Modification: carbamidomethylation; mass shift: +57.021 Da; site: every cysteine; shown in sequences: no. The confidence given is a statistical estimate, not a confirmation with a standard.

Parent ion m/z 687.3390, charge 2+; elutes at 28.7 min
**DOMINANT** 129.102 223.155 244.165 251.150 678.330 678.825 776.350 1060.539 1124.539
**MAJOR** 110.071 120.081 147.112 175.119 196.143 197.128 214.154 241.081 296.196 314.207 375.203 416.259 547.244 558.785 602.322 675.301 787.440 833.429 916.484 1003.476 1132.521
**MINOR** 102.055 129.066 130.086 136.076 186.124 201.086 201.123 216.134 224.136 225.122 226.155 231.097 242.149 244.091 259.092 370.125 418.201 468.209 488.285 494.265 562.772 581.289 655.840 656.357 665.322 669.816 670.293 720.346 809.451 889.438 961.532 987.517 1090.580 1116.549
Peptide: QIENLTQENER
How sure: very strong, 99%
Other candidates: none in contention
Formula: C55H92N18O23 | Calculated monoisotopic mass: 1372.6583 Da | Error: +3.8 ppm | Intensity explained: 29% | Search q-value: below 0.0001 | Stretches of unproven order: Q1-I2, N9-E10
Interpreted peaks: 175.12 [y1], 418.20 [y3], 547.24 [y4], 675.30 [y5], 776.35 [y6], 889.44 [y7], 1003.48 [y8], 1132.52 [y9], 242.15 [b2], 224.14 [b2-H2O], 225.12 [b2-NH3], 468.21 [b4-NH3], 581.29 [b5-NH3], 214.15 [a2], 678.33 [precursor-H2O²⁺], 678.83 [precursor-NH3²⁺], 102.06 [imm. E]

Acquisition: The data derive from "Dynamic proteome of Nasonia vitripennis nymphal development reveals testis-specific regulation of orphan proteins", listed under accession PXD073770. The sample analysed here came from Nasonia vitripennis. The proteins were cleaved with trypsin. The experiment used Q Exactive HF as its mass spectrometer.